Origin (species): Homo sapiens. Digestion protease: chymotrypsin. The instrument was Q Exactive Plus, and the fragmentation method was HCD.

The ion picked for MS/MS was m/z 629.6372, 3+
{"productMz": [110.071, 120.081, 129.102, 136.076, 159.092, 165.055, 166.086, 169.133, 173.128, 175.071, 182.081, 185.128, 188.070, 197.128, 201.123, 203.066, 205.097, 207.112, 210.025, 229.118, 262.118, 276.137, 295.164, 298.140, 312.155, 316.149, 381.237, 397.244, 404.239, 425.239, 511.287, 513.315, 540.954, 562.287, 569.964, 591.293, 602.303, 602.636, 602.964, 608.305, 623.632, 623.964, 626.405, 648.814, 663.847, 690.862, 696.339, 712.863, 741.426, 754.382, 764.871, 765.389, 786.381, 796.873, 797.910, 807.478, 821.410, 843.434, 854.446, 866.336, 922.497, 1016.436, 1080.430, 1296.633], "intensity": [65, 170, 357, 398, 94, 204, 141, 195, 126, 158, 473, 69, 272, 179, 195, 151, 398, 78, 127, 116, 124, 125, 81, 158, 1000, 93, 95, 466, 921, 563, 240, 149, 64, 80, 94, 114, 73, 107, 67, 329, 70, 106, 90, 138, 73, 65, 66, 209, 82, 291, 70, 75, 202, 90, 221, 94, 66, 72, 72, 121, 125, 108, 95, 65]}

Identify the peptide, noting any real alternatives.
1. N(deam)SIM(ox)KC(cam)DVDIRKDLY [0.98]

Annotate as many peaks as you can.
182.081 = y1 | 295.164 = y2 | 807.478 = y6 | 404.239 = y6(2+) | 922.497 = y7 | 511.287 = y8(2+) | 1296.633 = y10 | 648.814 = y10(2+) | 712.863 = y11(2+) | 786.381 = y12(2+) | 562.287 = y13(3+) | 591.293 = y14(3+) | 203.066 = b2 | 316.149 = b3 | 866.336 = b7 | 1080.430 = b9 | 796.873 = b13(2+) | 754.382 = y12-CH4SO(2+) | 298.140 = b3-H2O | 1016.436 = b9-CH4SO | 175.071 = a2 | 608.305 = prec-CH4SO(3+) | 623.632 = prec-H2O(3+) | 623.964 = prec-NH3(3+) | 513.315 = internal DIRK | 136.076 = immonium Y